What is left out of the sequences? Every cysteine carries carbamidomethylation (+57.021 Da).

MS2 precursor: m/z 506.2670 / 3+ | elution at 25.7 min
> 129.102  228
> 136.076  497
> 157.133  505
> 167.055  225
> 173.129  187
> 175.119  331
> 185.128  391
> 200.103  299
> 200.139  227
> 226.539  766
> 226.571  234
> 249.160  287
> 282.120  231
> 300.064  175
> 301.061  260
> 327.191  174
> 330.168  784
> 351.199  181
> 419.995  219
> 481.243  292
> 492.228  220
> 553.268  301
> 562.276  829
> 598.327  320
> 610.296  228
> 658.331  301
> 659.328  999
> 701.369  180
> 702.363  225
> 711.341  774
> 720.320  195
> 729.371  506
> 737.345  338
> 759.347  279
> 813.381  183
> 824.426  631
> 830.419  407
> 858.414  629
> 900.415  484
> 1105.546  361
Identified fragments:
175.119	y1
610.296	y5
711.341	y6
824.426	y7
481.243	y8^2
1105.546	y10
553.268	y10^2
702.363	y13^2
185.128	b2
658.331	y12-NH3^2
157.133	a2
282.120	int SGH
136.076	imm Y
First choice: LAQVSGHLTNTYGR
Confidence: 0.99
Modifications: none; Precursor mass error: -0.1 ppm; Bonds covered: 8 of 13; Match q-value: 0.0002

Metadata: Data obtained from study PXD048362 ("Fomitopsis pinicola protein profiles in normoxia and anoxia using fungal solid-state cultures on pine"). This one is from Fomitopsis pinicola. Cleavage enzyme: trypsin. Tandem mass spectra were obtained on Orbitrap Exploris 480.